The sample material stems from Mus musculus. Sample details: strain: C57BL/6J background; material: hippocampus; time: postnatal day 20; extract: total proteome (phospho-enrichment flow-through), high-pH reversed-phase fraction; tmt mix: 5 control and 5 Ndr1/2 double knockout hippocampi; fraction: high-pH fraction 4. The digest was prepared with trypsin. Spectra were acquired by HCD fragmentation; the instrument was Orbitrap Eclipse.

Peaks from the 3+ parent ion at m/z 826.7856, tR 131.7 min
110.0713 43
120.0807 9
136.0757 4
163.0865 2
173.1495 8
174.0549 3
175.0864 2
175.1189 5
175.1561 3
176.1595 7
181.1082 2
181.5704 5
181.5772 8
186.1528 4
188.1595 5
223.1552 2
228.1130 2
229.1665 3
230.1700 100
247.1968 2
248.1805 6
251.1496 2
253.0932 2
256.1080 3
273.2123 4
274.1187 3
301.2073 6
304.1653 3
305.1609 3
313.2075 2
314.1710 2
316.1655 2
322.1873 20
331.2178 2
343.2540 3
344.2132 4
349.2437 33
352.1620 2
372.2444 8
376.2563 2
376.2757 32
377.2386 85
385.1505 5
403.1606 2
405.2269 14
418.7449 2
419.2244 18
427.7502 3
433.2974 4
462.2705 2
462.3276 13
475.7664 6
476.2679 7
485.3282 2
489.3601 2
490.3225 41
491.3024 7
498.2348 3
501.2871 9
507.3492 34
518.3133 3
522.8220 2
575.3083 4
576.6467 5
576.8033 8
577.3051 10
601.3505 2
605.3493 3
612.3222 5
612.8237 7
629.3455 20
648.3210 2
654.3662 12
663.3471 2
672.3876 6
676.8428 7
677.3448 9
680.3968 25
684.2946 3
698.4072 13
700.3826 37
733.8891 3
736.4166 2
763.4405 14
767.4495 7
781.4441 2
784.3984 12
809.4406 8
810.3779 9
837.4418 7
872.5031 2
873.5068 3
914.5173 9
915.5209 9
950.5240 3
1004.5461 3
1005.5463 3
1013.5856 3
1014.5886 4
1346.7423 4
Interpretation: (+229.16)-AAEQAHLW(+15.99)AELVFLYDK(+229.16)
Estimated confidence: fairly high, 90%
Not ruled out: none found
Modified residues: a TMT 6/10/11-plex tag on the N-terminus, oxidation on W8 and a TMT 6/10/11-plex tag on K17
Chemical formula: C111[13C]8H178N24[15N]2O31
Calculated monoisotopic mass: 2477.3360 Da
Error: -0.4 ppm
Explained intensity: 48%
Cleavages seen: 16 of 16
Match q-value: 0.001
Assigned peaks:
H immonium	110.0713
F immonium	120.0807
Y immonium	136.0757
whole tag	230.1700
a1	273.2123
b1	301.2073
int AEL	314.1710
int AHL	322.1873
b2	372.2444
y1	376.2757
int W(+15.99)AE-H2O	385.1505
int W(+15.99)AE	403.1606
b6^2	419.2244
b7^2	475.7664
b7^2 iso1	476.2679
y2	491.3024
b3	501.2871
b8^2	576.8033
b8^2 iso1	577.3051
a4	601.3505
b9^2	612.3222
b9^2 iso1	612.8237
b4	629.3455
y3	654.3662
a5	672.3876
b10^2	676.8428
b10^2 iso1	677.3448
b5	700.3826
y4	767.4495
b6	837.4418
y5	914.5173
y5 iso1	915.5209
b7	950.5240
y6	1013.5856